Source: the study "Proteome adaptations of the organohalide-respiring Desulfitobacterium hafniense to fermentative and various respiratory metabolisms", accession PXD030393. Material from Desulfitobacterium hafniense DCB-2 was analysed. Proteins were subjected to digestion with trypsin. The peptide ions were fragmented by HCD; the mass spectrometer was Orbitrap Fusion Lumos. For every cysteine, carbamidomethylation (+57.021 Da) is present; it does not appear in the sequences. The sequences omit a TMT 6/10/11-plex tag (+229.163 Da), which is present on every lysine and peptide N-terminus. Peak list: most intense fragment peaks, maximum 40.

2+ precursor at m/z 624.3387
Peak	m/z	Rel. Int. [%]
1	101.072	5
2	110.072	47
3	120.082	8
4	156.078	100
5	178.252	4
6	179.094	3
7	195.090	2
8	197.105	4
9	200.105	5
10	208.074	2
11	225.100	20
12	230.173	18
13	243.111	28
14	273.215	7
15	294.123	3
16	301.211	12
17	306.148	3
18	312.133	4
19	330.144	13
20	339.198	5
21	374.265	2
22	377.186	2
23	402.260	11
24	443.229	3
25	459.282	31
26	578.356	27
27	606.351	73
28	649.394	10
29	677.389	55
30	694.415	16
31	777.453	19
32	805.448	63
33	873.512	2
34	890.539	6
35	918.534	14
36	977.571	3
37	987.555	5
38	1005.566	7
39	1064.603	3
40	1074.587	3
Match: ATGFAQLSSH
Confidence in the match: near certain
PTMs: only the fixed ones; Molecular formula: C52[13C]4H87N14[15N]O17; Calculated monoisotopic mass: 1246.6509 Da; Explained intensity: 93%; Protein's organism: Desulfitobacterium hafniense; Neutral mass: 1246.663 Da; Cleavage: one end was not made by the enzyme
Interpreted peaks: {"156.078": "y1", "243.111": "y2", "330.144": "y3", "443.229": "y4", "301.211": "b1", "402.260": "b2", "459.282": "b3", "606.351": "b4", "677.389": "b5", "805.448": "b6", "918.534": "b7", "1005.566": "b8", "225.100": "y2-H2O", "312.133": "y3-H2O", "987.555": "b8-H2O", "1074.587": "b9-H2O", "273.215": "a1", "374.265": "a2", "578.356": "a4", "649.394": "a5", "777.453": "a6", "890.539": "a7", "977.571": "a8", "200.105": "int. AQ", "306.148": "int. TGF", "377.186": "int. TGFA", "101.072": "imm Q", "110.072": "imm H", "120.082": "imm F", "230.173": "cleaved tag"}